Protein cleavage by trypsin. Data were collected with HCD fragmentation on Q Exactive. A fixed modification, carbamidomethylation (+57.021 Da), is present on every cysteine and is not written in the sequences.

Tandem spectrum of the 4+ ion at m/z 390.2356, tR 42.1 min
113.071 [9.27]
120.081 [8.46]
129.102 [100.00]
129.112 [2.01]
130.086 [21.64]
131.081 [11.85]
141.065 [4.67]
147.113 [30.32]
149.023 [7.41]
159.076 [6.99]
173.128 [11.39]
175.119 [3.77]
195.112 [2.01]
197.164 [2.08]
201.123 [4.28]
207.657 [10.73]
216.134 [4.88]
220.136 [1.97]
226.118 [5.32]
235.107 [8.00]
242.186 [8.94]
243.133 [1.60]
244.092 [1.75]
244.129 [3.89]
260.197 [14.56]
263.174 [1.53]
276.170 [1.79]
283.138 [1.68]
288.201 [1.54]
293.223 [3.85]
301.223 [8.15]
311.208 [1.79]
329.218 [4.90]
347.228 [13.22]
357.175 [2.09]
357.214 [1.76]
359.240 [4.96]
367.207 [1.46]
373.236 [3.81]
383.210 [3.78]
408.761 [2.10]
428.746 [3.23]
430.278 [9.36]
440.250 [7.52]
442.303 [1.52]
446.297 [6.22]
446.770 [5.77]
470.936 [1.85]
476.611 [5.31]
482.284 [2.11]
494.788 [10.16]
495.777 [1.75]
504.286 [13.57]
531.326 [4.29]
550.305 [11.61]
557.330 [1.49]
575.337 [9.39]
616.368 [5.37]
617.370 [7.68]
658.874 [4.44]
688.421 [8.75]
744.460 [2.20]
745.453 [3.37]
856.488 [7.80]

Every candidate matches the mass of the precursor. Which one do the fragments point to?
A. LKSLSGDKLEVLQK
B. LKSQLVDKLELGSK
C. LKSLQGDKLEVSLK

C, namely LKSLQGDKLEVSLK. How many b and y ions match? 7 for A, 6 for B and 13 for C.

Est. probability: 0.99
Labelled peaks:
- 129.10: y1-18
- 147.11: y1
- 130.09: y1-17
- 260.20: y2
- 347.23: y3
- 550.31: y10-17^2
- 494.79: y9^2
- 575.34: y5
- 242.19: b2
- 688.42: y6
- 301.22: a3
- 446.30: y4
- 329.22: b3
- 658.87: y12^2
- 482.28: y13^3
- 408.76: y7^2
- 311.21: b3-18
- 357.21: int DKL
- 442.30: b4
- 557.33: y5-18